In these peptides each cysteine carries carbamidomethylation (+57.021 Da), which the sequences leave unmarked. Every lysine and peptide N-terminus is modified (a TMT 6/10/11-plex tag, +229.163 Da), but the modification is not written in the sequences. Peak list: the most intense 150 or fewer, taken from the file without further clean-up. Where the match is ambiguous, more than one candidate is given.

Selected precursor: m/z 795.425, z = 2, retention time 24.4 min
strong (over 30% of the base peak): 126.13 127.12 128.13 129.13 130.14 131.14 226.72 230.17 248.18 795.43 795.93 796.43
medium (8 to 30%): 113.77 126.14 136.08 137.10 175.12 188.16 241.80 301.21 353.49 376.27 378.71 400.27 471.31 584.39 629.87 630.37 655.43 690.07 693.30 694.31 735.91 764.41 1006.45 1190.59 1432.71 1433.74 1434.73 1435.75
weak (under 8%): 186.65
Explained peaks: 175.12 -> y1+ | 693.30 -> y6+ | 1006.45 -> y9+ | 1190.59 -> y11+ | 301.21 -> b1+ | 400.27 -> b2+ | 471.31 -> b3+ | 584.39 -> b4+ | 655.43 -> b5+ | 795.43 -> parent++ | 230.17 -> tag ion | 126.13 -> tag reporter | 127.12 -> tag reporter | 128.13 -> tag reporter | 129.13 -> tag reporter | 130.14 -> tag reporter | 131.14 -> tag reporter | 795.93 -> parent++ M+1 | 796.43 -> parent++ M+2
Best match: AVALALEGECTAR 0.99
Modifications: only the fixed ones; Monoisotopic mass: 1588.8446 Da; Share of listed intensity explained: 70%; Cleavages seen: 7 of 12

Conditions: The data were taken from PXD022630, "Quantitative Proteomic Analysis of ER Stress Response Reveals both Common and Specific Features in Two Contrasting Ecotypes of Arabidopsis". The sample was prepared from Arabidopsis thaliana. Sample details: material: whole seedlings. The enzyme used for digestion was trypsin. The measurements used Q Exactive as the mass spectrometer and HCD for fragmentation.